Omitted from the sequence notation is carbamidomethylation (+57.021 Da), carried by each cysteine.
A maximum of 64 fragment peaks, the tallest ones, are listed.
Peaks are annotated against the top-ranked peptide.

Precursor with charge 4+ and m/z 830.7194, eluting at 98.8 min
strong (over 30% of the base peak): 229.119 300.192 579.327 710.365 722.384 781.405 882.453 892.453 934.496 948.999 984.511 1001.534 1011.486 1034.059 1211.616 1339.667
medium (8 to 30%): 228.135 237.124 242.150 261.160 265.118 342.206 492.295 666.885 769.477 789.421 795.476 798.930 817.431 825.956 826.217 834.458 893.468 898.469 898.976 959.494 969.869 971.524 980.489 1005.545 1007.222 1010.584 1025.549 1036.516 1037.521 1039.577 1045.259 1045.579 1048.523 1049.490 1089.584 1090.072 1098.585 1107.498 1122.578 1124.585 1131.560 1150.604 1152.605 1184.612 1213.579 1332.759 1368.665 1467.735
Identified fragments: 228.135: NL internal; 229.119: LD internal; 242.150: LQ internal; 300.192: b3; 342.206: LLD internal; 492.295: y4; 579.327: y5; 710.365: y6; 769.477: b7; 781.405: y7; 789.421: y14-H2O++; 825.956: precursor-H2O++++; 826.217: precursor-NH3++++; 882.453: y8; 892.453: y16++; 948.999: y17++; 984.511: y18++; 1007.222: y27+++; 1011.486: y9; 1025.549: y19-NH3++; 1034.059: y19++; 1089.584: y20-NH3++; 1124.585: y10; 1211.616: y11; 1339.667: y12; 1467.735: y13
Plausible peptides:
- SVLLDKIKNLQVALTSKQQSLETAMSFVAR isolated at M+1: 85%
Chemical formula: C146H252N40O45S | Monoisotopic mass: 3317.8381 Da | Intensity explained: 60% | Bonds covered: 16 of 29 | Organism: Homo sapiens | Observed mass: 3318.848 Da (M+1 peak)

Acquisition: Sampled organism(s): Homo sapiens. Proteins were proteolysed with trypsin. For these spectra the fragmentation method was HCD.